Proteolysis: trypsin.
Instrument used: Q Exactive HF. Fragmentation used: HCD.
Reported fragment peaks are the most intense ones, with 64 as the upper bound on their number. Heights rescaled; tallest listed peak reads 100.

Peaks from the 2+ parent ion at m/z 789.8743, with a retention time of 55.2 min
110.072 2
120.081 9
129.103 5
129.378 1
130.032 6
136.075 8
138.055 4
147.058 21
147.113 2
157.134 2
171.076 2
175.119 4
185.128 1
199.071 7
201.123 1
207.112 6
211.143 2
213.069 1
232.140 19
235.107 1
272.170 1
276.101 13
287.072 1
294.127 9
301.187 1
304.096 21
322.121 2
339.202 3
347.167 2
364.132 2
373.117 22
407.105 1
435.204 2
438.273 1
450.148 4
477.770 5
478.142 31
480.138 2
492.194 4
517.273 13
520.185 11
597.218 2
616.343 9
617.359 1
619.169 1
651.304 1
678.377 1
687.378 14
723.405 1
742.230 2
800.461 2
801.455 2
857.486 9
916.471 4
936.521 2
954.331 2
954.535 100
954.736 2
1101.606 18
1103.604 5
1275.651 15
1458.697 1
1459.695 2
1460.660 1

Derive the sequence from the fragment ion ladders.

The neutral mass is 1577.734 Da for the 2+ precursor at m/z 789.8743.

Stepping through the y ions from the C-terminus, beginning from water plus a proton (19.018):
y1 175.119: +156.101 = R
y2 232.140: +57.021 = G
y3 347.167: +115.027 = D
y5 517.273: +170.106 = a mass that would fit A + V, or G + L/I
y6 616.343: +99.070 = V
y7 687.378: +71.035 = A
y8 800.461: +113.083 = L/I
y9 857.486: +57.025 = G
y10 954.535: +97.049 = P
y11 1101.606: +147.071 = F
y12 1275.651: +174.045 = C(+71.04)
Intact peptide (MH+) less the final y ion: 303.09 = a mass that would fit C(+71.04) + E

b ions: N-terminus first, starting mass one proton (1.007):
b2 304.096: +303.089 = a mass that would fit C(+71.04) + E
b3 478.142: +174.046 = C(+71.04)

From these steps alone: <303.089>C(pam)FPGLAV<170.106>DGR. Each L may be isoleucine.

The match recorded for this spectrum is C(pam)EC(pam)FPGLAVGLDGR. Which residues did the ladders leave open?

The gap of 303.089 is C(pam)E, calculated 303.089.
The gap of 170.106 is GL, calculated 170.106.
The whole peptide comes to 1577.733 Da, against 1577.734 measured.

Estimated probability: 0.99
Marked peaks: 175.119 is y1 | 232.140 is y2 | 347.167 is y3 | 517.273 is y5 | 616.343 is y6 | 687.378 is y7 | 800.461 is y8 | 857.486 is y9 | 954.535 is y10 | 477.770 is y10(2+) | 1101.606 is y11 | 1275.651 is y12 | 304.096 is b2 | 478.142 is b3 | 936.521 is y10-H2O | 147.058 is a1 | 276.101 is a2 | 450.148 is a3 | 157.134 is internal LA-CO | 185.128 is internal LA | 294.127 is internal C(pam)F-CO | 322.121 is internal C(pam)F | 339.202 is internal PGLA | 438.273 is internal PGLAV | 120.081 is imm(F)